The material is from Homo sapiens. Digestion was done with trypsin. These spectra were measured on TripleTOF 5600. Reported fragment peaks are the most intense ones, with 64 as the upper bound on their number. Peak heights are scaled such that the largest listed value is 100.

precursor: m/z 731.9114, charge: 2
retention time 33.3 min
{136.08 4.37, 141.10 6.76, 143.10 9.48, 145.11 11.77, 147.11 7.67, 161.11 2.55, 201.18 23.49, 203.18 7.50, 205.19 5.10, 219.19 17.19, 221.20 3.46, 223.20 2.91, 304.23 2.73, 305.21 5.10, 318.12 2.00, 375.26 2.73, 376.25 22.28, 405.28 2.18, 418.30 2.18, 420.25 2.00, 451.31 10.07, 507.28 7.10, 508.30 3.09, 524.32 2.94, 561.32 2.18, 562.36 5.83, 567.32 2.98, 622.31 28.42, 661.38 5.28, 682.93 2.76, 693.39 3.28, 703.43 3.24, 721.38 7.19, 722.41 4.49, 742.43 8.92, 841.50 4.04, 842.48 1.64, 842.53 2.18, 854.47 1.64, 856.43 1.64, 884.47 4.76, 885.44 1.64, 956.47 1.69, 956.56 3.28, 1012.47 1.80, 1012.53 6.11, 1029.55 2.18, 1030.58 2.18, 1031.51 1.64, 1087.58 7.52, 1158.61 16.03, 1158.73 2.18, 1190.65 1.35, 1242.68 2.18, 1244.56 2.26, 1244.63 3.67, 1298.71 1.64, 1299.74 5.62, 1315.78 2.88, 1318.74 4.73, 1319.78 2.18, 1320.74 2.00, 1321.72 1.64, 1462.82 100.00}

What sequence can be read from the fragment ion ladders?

Precursor m/z 731.9114 at 2+ works out to 1461.808 Da neutral mass.

We read the y series from the C-terminus, starting from water plus a proton (19.018):
y1 451.31: +432.29 = K(+304.21)
y3 742.43: +291.12 = a gap, perhaps Q + Y
y4 841.50: +99.07 = V
y6 1087.58: +246.08 = a gap, perhaps D + M
Subtracting the last y ion from MH+: 375.24 = A with the terminal +304.21

b series, reading in from the N-terminus, initial value a proton (1.007):
b1 376.25: +375.24 = A with the terminal +304.21
b2 507.28: +131.03 = M
b3 622.31: +115.03 = D
b4 721.38: +99.07 = V
From the last b ion to the whole peptide (MH+ - H2O): 723.42 = an unassigned stretch

Partial sequence: (itraq8)-AMDV[gap 291.12]K(itraq8).

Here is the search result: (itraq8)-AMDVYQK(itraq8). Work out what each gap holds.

Gap 291.12 -> YQ (291.122)
The whole peptide comes to 1461.811 Da, against 1461.808 measured.

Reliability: highly likely
Annotation: b3 622.31, b1 376.25, y1 451.31, y3 742.43, y6 1087.58, b4 721.38, b2 507.28, tag ion 305.21, imm Y 136.08, y4 841.50